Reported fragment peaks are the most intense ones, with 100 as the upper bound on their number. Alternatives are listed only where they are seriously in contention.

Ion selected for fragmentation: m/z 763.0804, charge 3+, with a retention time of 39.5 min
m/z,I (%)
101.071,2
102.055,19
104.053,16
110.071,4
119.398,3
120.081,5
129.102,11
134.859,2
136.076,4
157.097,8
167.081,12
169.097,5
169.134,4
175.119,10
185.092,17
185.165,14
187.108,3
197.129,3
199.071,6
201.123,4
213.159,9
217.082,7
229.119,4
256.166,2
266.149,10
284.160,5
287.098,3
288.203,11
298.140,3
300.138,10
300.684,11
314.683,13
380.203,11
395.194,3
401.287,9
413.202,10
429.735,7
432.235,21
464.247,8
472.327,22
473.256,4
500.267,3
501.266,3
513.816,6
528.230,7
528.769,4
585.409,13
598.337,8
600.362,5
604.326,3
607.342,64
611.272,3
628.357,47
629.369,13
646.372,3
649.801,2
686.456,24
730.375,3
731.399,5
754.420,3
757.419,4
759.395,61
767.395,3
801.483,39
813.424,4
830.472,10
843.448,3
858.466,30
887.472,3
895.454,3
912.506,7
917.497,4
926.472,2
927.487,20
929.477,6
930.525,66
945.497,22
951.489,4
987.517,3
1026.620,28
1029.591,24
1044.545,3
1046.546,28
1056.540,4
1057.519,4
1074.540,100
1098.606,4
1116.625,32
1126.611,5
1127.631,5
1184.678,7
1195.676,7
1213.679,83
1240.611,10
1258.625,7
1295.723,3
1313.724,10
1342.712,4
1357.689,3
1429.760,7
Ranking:
1. RFQPVMVSEPSVEDTIAILR (0.90)
PTMs: none | Calculated mass: 2286.2042 Da | Error: +6.6 ppm | Matched intensity: 81% | Bond coverage: 16 of 19 | Protein match: Chaperone protein ClpB (clpB, B2UQD4) | Protein positions: 331-350 | Stretches of unproven order: R1-Q3, P4-V5
Assigned peaks: b9 at 1074.540 | y11 at 1213.679 | y8 at 930.525 | y11²⁺ at 607.342 | b6 at 759.395 | b5 at 628.357 | y7 at 801.483 | y10 at 1116.625 | b7 at 858.466 | a9 at 1046.546 | y9 at 1029.591 | y6 at 686.456 | b8 at 945.497 | y4 at 472.327 | b3 at 432.235 | b8-H2O at 927.487 | immonium E at 102.055 | internal PS at 185.092 | immonium M at 104.053 | y5 at 585.409 | b5²⁺ at 314.683 | internal PS-H2O at 167.081 | b6²⁺ at 380.203 | y2 at 288.203 | y1 at 175.119 | internal VSEP at 413.202 | a7 at 830.472 | b11-H2O at 1240.611 | internal PSV-H2O at 266.149 | y3 at 401.287 | y11-H2O²⁺ at 598.337 | internal PS-CO at 157.097 | b8-H2O²⁺ at 464.247 | internal PSVED at 528.230 | y13 at 1429.760 | b7²⁺ at 429.735 | internal SE at 217.082 | y11-H2O at 1195.676 | b11 at 1258.625 | internal SE-H2O at 199.071 | immonium F at 120.081 | internal PSV at 284.160 | a6 at 731.399 | a5 at 600.362 | internal VS-H2O at 169.097 | b9-NH3 at 1057.519 | b8²⁺ at 473.256 | y10-H2O at 1098.606 | y12 at 1342.712 | internal VE at 229.119 | b9-H2O²⁺ at 528.769 | a8 at 917.497 | internal PV-CO at 169.134 | internal VE-CO at 201.123 | internal VS at 187.108 | b12 at 1357.689 | internal PV at 197.129 | immonium Q at 101.071

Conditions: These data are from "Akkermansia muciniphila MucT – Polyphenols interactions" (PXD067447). Species: Akkermansia muciniphila ATCC BAA-835. Recorded for this sample: strain: MucT (ATCC BAA-835); material: cells; medium: basal medium; treatment: vehicle control; time: 21 h. Protein cleavage by trypsin. Note that the data were acquired on Orbitrap Exploris 480 with HCD fragmentation.